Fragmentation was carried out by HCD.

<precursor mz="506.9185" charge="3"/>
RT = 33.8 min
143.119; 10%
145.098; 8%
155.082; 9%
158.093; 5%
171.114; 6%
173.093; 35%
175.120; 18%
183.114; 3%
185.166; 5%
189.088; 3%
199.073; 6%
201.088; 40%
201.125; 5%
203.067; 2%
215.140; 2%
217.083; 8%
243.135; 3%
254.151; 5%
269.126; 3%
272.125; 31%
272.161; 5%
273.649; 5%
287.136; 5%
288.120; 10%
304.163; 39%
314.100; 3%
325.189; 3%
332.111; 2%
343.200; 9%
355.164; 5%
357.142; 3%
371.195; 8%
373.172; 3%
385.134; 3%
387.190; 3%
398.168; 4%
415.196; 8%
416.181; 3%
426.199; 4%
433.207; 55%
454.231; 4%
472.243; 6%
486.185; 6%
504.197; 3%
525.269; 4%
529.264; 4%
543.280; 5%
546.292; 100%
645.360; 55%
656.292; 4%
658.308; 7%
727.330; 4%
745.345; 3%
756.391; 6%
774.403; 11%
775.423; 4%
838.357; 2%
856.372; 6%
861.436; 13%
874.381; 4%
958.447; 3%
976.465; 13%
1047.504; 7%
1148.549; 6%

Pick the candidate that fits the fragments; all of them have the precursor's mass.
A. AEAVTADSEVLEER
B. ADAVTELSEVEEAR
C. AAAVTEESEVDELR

A, peptide AEAVTADSEVLEER.

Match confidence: very high
Fragment annotation:
175.120	y1+
304.163	y2+
433.207	y3+
546.292	y4+
273.649	y4++
645.360	y5+
774.403	y6+
861.436	y7+
976.465	y8+
1047.504	y9+
1148.549	y10+
201.088	b2+
272.125	b3+
371.195	b4+
472.243	b5+
543.280	b6+
658.308	b7+
745.345	b8+
874.381	b9+
158.093	y1-NH3+
287.136	y2-NH3+
415.196	y3-H2O+
416.181	y3-NH3+
529.264	y4-NH3+
756.391	y6-H2O+
958.447	y8-H2O+
454.231	b5-H2O+
525.269	b6-H2O+
727.330	b8-H2O+
856.372	b9-H2O+
173.093	a2+
343.200	a4+
143.119	internal AV-CO
171.114	internal AV
183.114	internal VT-H2O
189.088	internal SE-CO
199.073	internal SE-H2O
201.125	internal VT
203.067	internal DS
215.140	internal LE-CO
217.083	internal SE
243.135	internal LE
254.151	internal AVT-H2O
272.161	internal AVT
288.120	internal TAD
314.100	internal DSE-H2O
332.111	internal DSE
387.190	internal VTAD